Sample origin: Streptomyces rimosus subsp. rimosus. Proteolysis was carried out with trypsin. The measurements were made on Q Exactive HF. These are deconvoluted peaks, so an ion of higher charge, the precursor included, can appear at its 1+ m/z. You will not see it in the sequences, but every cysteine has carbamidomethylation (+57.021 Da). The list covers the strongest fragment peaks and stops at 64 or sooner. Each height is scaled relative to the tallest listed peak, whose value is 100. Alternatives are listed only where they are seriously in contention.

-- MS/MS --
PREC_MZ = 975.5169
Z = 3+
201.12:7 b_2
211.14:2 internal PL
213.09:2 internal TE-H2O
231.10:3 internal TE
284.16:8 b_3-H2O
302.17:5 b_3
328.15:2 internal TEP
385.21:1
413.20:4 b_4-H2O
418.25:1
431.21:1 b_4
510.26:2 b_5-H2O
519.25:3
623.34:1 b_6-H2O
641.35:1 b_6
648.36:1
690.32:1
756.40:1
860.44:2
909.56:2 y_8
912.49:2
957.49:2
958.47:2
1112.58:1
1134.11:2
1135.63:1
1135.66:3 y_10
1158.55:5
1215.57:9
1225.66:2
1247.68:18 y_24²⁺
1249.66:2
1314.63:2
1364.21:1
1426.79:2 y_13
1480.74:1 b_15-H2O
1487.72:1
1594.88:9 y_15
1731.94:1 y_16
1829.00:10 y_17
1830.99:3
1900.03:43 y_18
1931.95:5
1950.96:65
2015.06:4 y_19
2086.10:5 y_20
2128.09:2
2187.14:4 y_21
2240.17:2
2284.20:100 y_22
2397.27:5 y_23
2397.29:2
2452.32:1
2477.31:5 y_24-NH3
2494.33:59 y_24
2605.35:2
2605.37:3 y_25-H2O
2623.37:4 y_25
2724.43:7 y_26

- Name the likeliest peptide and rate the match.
  1. SLTEPLPTADAPHPAGPHPESPALRPLR (confidence 0.99)

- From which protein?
  Metal-dependent hydrolase (SRIMR7_06975, A0ABY3YVN9), residues 8 to 35.

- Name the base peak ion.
  m/z 2284.20 = y_22; the last 22 residues (PTADAPHPAGPHPESPALRPLR), charge 1+.

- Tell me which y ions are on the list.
  y8, y10, y13, y15, y16, y17, y18, y19, y20, y21, y22, y23, y24, y25 and y26.

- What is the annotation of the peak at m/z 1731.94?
  Assignment for m/z 1731.94: y_16, i.e. the last 16 residues (HPAGPHPESPALRPLR), charge 1+.